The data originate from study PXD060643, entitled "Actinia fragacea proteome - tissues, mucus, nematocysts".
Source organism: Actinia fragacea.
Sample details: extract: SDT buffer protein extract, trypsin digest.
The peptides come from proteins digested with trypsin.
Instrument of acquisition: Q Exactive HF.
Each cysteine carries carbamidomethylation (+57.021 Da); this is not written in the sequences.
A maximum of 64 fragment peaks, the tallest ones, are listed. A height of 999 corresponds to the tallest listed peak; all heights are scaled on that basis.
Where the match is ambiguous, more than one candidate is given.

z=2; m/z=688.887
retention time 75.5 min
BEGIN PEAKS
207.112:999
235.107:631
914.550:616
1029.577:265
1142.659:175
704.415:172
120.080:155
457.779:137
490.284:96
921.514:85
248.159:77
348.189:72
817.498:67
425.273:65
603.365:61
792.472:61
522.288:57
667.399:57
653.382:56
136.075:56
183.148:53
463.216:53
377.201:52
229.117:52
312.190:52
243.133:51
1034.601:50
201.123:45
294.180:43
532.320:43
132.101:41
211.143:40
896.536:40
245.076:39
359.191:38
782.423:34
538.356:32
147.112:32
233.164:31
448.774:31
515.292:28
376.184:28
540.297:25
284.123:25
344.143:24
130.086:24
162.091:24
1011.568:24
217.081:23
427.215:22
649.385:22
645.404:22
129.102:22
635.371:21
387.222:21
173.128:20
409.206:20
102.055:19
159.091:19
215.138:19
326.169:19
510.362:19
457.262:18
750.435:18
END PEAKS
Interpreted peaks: 207.112 a2 | 235.107 b2 | 914.550 y8 | 1029.577 y9 | 1142.659 y10 | 704.415 y6 | 120.080 Imm-F | 457.779 y8²⁺ | 490.284 y4 | 248.159 y2 | 348.189 b3 | 817.498 y7 | 425.273 int PLTL | 603.365 y5 | 667.399 int PLTLLE | 183.148 int PL-CO | 463.216 b4 | 377.201 y3 | 229.117 int LD | 312.190 int PLT | 243.133 int LE | 201.123 int LD-CO | 294.180 int PLT-H2O | 211.143 int PL | 896.536 y8-H2O | 359.191 y3-H2O | 538.356 int PLTLL | 147.112 y1 | 448.774 y8-H2O²⁺ | 515.292 y9²⁺ | 376.184 int FLD | 130.086 y1-NH3 | 1011.568 y9-H2O | 427.215 int DPLT | 129.102 y1-H2O | 102.055 Imm-E | 215.138 int LT | 326.169 int LDP | 457.262 int TLLE
Candidate: SFLDPLTLLETK, high
Modified residues: none
Share of listed intensity explained: 84%
Bonds covered: 10 of 11
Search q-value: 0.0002
Observed mass: 1375.759 Da
Stretches of unproven order: S1-F2